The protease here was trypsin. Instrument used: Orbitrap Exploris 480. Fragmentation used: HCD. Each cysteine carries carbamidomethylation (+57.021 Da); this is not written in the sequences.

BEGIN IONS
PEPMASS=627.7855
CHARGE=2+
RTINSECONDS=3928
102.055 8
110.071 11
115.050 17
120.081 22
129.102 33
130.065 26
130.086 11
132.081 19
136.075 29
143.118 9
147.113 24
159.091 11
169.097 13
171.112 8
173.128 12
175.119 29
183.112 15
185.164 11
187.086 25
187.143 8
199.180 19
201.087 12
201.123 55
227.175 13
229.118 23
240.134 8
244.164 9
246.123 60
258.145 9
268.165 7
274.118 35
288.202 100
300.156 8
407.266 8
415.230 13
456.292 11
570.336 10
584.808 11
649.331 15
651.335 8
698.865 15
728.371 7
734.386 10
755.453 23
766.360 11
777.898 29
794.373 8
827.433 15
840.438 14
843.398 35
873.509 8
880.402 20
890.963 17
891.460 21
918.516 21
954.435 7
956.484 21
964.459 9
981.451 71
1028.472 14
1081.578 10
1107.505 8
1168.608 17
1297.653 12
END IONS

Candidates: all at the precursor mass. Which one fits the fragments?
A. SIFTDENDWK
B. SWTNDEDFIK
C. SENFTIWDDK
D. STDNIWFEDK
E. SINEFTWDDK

Option: B; peptide: SWTNDEDFIK.

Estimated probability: 99%
Annotation: 981.45 (y8) | 246.12 (a2) | 274.12 (b2) | 129.10 (y1-18) | 147.11 (y1) | 120.08 (immonium F) | 880.40 (y7) | 159.09 (immonium W) | 766.36 (y6) | 130.09 (y1-17) | 651.34 (y5) | 102.06 (immonium E) | 407.27 (y3)
Probably co-isolated: EVVSAVESYYGKNPIAR (3+, m/z 627.99): 175.12 (y1) | 229.12 (b2) | 456.29 (y4) | 570.34 (y5) | 755.45 (y7) | 918.52 (y8) | 964.46 (b9) | 1081.58 (y9) | 1168.61 (y10) | 1297.65 (y11)